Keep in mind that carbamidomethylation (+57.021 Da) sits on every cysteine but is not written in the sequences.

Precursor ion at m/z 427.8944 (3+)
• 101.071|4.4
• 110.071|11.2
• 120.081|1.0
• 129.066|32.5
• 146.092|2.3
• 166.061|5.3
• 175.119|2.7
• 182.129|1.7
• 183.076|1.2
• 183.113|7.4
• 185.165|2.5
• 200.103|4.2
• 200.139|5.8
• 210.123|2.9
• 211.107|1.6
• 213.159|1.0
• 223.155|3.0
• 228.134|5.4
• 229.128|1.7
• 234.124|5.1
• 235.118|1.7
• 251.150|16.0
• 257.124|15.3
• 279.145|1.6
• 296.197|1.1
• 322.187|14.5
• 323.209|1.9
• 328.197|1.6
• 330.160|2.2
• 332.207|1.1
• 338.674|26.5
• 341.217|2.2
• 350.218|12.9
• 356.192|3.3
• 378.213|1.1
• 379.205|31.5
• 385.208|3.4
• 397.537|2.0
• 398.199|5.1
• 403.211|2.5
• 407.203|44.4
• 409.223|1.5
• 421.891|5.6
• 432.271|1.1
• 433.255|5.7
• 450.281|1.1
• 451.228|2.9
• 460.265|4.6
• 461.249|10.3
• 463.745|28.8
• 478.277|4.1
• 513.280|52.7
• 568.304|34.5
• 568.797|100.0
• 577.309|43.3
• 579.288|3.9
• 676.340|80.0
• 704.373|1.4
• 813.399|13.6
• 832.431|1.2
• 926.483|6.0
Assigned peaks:
y1	175.119
y2	322.187
y3	451.228
y4	579.288
y5	676.340
y5^2+	338.674
y6	813.399
y6^2+	407.203
y7	926.483
y7^2+	463.745
y8^2+	513.280
y9^2+	577.309
y9^3+	385.208
b2	129.066
b3	257.124
b4	356.192
y5-NH3^2+	330.160
y6-H2O^2+	398.199
y9-H2O^2+	568.304
y9-NH3^2+	568.797
a2	101.071
a3	229.128
a4	328.197
precursor-H2O^3+	421.891
internal VI-CO	185.165
internal AQ	200.103
internal QV-CO	200.139
internal VI	213.159
internal IH-CO	223.155
internal QV	228.134
internal HP	235.118
internal IH	251.150
internal QVI	341.217
internal VIH	350.218
internal QVIH	478.277
imm H	110.071
imm F	120.081
Hits:
1. GAQVIHPQEFR [99%]
Modifications: none | Monoisotopic mass: 1280.6626 Da | Error: -0.9 ppm | Stretches of unproven order: G1-A2

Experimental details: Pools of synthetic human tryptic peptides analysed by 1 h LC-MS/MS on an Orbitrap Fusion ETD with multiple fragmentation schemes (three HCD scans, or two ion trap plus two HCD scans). Recorded for this sample: run type: standard. Fragmentation type: HCD. Origin: chemical peptide synthesis.